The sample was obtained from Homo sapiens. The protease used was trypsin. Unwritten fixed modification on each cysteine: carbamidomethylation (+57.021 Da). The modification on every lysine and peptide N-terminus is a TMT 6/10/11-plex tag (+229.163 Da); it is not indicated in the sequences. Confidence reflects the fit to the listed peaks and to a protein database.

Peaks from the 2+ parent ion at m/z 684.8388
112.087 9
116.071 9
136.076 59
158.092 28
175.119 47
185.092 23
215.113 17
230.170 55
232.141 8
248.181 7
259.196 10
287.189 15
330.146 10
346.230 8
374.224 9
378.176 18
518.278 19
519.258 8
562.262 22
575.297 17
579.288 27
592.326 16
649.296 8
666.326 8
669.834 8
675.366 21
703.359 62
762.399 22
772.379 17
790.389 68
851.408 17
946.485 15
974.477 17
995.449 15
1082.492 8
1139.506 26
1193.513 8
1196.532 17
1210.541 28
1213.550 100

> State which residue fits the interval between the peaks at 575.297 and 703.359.
The difference is 128.062, which corresponds to glutamine (Q), residue mass 128.059.

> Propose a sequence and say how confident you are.
GSGSGQSPSYGR
Confidence: almost certain

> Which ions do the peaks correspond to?
790.39 → b7
703.36 → b6
136.08 → imm Y
230.17 → tag ion
175.12 → y1
158.09 → y1-NH3
579.29 → y5
185.09 → internal-SP
762.40 → a7
562.26 → y5-NH3
675.37 → a6
518.28 → b4
378.18 → y3-NH3
851.41 → y8
575.30 → b5
772.38 → b7-H2O
215.11 → y2-NH3
974.48 → b9
995.45 → y10
946.49 → a9
287.19 → b1
259.20 → a1
112.09 → imm R-NH3
374.22 → b2
346.23 → a2
1082.49 → y11
232.14 → y2
666.33 → y6
649.30 → y6-NH3

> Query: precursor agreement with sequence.
The calculated value is m/z 684.8389, and the resulting error is -0.1 ppm.

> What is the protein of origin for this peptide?
Hornerin (HRNR, Q86YZ3), residues 897 to 908.

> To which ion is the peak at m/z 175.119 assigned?
The peak at m/z 175.119 is y1: the last residue (R), charge 1+.